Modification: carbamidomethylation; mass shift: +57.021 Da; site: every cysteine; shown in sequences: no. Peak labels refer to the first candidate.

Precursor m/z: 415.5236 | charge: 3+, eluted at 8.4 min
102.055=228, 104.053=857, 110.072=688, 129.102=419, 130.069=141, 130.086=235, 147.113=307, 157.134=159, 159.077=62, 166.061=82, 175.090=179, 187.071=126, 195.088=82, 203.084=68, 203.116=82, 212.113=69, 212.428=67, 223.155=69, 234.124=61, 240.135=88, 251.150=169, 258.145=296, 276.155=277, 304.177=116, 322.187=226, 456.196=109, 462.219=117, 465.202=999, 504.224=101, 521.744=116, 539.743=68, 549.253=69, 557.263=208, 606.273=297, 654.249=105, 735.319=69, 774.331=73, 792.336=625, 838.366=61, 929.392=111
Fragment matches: 465.202 is y9 2+ | 104.053 is immonium M | 110.072 is immonium H | 792.336 is y8 | 129.102 is y1-H2O | 147.113 is y1 | 606.273 is y6 | 258.145 is y2-H2O | 276.155 is y2 | 130.086 is y1-NH3 | 102.055 is immonium E | 322.187 is int. ALH | 557.263 is y11 2+ | 175.090 is a2 | 251.150 is int. LH | 130.069 is y2-NH3 2+ | 187.071 is int. GE | 462.219 is y4 | 521.744 is y10 2+ | 929.392 is y9 | 456.196 is y9-H2O 2+ | 195.088 is int. HG | 774.331 is y8-H2O | 223.155 is int. LH-CO | 735.319 is y7 | 549.253 is y5 | 203.084 is b2 | 159.077 is int. GE-CO
First choice: MALHGEGSGEEK
Reliability: 0.99
Competing matches: nothing close
PTMs: none
Theoretical neutral mass: 1243.5503 Da
Error: -1.1 ppm
Share of listed intensity explained: 87%
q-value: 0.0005
Observed mass: 1243.549 Da
Specificity: one end was not made by the enzyme
Order taken from the database: G9-E10

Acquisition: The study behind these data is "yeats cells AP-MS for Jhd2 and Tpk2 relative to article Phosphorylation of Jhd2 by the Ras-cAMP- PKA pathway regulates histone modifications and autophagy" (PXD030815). Biological source: Saccharomyces cerevisiae. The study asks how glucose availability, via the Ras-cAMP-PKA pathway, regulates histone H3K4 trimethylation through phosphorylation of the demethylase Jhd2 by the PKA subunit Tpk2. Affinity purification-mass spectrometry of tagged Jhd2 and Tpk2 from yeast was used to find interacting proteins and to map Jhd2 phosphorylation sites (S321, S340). Conditions of this sample: material: affinity-purified protein complexes from cell lysate; medium: YPD rich medium; time: grown to OD600 1.0; extract: anti-FLAG or IgG bead affinity purification, on-bead trypsin digest. Proteolysis: trypsin. Spectra were acquired by HCD fragmentation; the instrument was Q Exactive HF.